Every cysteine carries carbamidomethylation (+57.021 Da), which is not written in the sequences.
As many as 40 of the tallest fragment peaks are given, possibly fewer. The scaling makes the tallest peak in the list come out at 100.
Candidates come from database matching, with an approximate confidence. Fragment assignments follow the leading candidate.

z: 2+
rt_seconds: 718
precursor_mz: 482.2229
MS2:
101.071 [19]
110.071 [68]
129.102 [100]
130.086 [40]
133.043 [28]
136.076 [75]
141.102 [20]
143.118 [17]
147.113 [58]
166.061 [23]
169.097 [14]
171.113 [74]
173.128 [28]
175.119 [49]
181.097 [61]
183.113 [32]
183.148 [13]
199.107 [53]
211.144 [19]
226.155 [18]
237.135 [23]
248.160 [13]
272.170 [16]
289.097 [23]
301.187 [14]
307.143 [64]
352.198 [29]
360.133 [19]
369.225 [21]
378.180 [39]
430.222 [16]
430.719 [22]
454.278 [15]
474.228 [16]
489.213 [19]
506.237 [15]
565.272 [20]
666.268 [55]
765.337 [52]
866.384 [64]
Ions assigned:
147.11	y1+ +K
307.14	y2+ +C
378.18	y3+ +A
506.24	y4+ +Q
666.27	y5+ +C
765.34	y6+ +V
866.38	y7+ +T
199.11	b2+ +PT
129.10	y1-H2O+
130.09	y1-NH3+
489.21	y4-NH3+
181.10	b2-H2O+
171.11	a2+
289.10	CQ internal
360.13	CQA internal
101.07	immonium Q
133.04	immonium C(cam)
Proposed sequence: PTVCQACK
Posterior probability: 99%
Close rivals: n/a
PTMs: only the fixed ones
Formula: C38H66N12O13S2
Precursor error: -0.1 ppm
Bonds covered: 7 of 7
Protein match: Serine/threonine-protein kinase D2 (PRKD2, Q9BZL6)
Protein's organism: Homo sapiens
Observed mass: 962.431 Da

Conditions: The material is from Homo sapiens. Experimental condition: run type: fraction series; strain: MHCC97H; material: cells; health: hepatocellular carcinoma; method: Q Exactive, data-dependent LC-MS/MS. The fragments were produced by HCD.